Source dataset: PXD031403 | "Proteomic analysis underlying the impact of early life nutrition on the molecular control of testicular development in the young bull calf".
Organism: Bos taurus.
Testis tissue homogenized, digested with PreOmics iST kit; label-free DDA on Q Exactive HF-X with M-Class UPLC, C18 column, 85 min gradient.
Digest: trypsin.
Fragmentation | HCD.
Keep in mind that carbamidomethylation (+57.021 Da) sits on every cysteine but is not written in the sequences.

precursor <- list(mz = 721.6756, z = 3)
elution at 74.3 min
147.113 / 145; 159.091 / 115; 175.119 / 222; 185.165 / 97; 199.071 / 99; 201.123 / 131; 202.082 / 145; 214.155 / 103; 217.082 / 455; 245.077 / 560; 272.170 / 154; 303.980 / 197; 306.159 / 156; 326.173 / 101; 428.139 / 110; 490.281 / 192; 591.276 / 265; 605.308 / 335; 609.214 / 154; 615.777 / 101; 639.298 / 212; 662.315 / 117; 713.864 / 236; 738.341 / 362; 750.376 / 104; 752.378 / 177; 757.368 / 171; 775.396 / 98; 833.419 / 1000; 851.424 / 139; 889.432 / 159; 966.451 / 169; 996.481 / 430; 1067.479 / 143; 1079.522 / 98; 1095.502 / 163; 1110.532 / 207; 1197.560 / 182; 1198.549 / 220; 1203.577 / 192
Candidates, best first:
  SPEPEVLSTQEDLFDQSNK (confidence 80%)
  SEPPEVLSTQEDLFDQSNK (confidence 10%)
These differ by one swap of neighbours.
Precursor neutral mass: 2162.005 Da
Marked peaks for the first candidate: [(147.11, "y(1)"), (326.17, "int(PEV)"), (591.28, "y(5)"), (639.30, "b(6)"), (738.34, "y(6)"), (752.38, "b(7)"), (833.42, "y(7)-18"), (851.42, "y(7)"), (966.45, "y(8)"), (1095.50, "y(9)"), (1197.56, "b(11)")]
Probably co-isolated: DESNYLDDALMR (2+, m/z 721.32): y(1) 175.12, b(2) 245.08, y(2) 306.16, y(4) 490.28, y(5) 605.31, b(5) 609.21, y(8) 996.48